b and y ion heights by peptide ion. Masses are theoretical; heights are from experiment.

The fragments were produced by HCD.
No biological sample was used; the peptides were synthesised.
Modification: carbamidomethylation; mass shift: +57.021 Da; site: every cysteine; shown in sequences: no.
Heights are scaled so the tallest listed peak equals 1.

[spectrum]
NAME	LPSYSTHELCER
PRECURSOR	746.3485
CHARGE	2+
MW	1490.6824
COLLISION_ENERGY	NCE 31
#mz	I(rel)	ion
175.119	0.08	y1
211.144	0.09	b2
298.176	0.06	b3
304.162	0.02	y2
422.193	0.07	y6^2
458.214	0.01	b8^2
461.239	0.02	b4
464.192	0.07	y3
472.716	0.05	y7^2
516.232	0.07	y8^2
577.276	0.13	y4
597.764	0.13	y9^2
641.280	0.22	y10^2
689.806	1.00	y11^2
706.319	0.20	y5
786.378	0.02	b7
843.378	0.27	y6
915.421	0.03	b8
944.425	0.20	y7
1031.458	0.36	y8
1194.521	0.16	y9
1281.553	0.35	y10
1378.606	0.08	y11

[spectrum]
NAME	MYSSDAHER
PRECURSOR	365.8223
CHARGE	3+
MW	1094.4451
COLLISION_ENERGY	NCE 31
#mz	I(rel)	ion
175.119	0.60	y1
221.114	0.60	y3^2
256.632	0.43	y4^2
295.111	0.05	b2
304.162	0.48	y2
314.146	0.30	y5^2
357.662	0.39	y6^2
401.178	0.41	y7^2
441.220	0.67	y3
482.710	0.03	y8^2
512.258	1.00	y4
627.284	0.61	y5
714.317	0.63	y6
801.349	0.62	y7

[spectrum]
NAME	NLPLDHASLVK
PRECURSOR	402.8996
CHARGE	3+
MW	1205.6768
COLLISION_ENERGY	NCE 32
#mz	I(rel)	ion
147.113	1.00	y1
228.134	0.17	b2
246.181	0.24	y2
327.700	0.20	y6^2
385.214	0.23	y7^2
441.756	0.48	y8^2
446.297	0.18	y4
490.282	0.82	y9^2
517.334	0.27	y5
654.393	0.32	y6
769.420	0.59	y7
882.504	0.27	y8